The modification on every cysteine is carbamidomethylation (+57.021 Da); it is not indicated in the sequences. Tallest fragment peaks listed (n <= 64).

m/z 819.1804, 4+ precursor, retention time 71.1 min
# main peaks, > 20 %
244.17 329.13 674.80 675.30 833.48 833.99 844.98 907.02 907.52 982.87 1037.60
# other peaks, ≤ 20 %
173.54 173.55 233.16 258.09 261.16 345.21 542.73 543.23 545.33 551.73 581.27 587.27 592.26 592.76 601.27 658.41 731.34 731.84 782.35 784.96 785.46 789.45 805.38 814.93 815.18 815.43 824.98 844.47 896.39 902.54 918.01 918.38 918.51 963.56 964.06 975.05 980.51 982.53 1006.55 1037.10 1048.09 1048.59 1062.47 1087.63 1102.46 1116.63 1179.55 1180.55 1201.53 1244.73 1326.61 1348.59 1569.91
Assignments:
- y2+, 244.17
- b2+, 258.09
- b3+, 329.13
- y3+, 345.21
- y5+, 545.33
- y6+, 658.41
- y14++, 784.96
- y14++ isotope, 785.46
- y7+, 789.45
- p-NH3++++, 814.93
- p-NH3++++ isotope, 815.18
- p-NH3++++ 2nd isotope, 815.43
- y15-NH3++, 824.98
- y15++, 833.48
- y15++ isotope, 833.99
- y8+, 902.54
- y16++, 907.02
- y16++ isotope, 907.52
- b9+, 918.38
- y17++, 963.56
- y17++ isotope, 964.06
- y27+++, 982.53
- y18++, 1037.10
- y18++ isotope, 1037.60
- b11+, 1102.46
- y10+, 1116.63
- b12+, 1201.53
- y11+, 1244.73
- b13+, 1348.59
Match: CPAPNLEGGPSVFIFPPNIKDVLMISLTPK + a sodium ion in place of a proton (+21.982 Da) (site open)
Est. probability: 90%
Precursor neutral mass: 3272.692 Da

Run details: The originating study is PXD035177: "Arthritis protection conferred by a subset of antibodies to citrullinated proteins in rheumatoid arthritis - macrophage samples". The sample originates from Mus musculus. Conditions of this sample: material: macrophage protein extract; treatment: LPS stimulation overnight; dose: 500 ng/ml LPS; extract: immunoprecipitation with biotinylated monoclonal antibody. Proteolytic enzyme: trypsin. Measured on Orbitrap Fusion Lumos (HCD).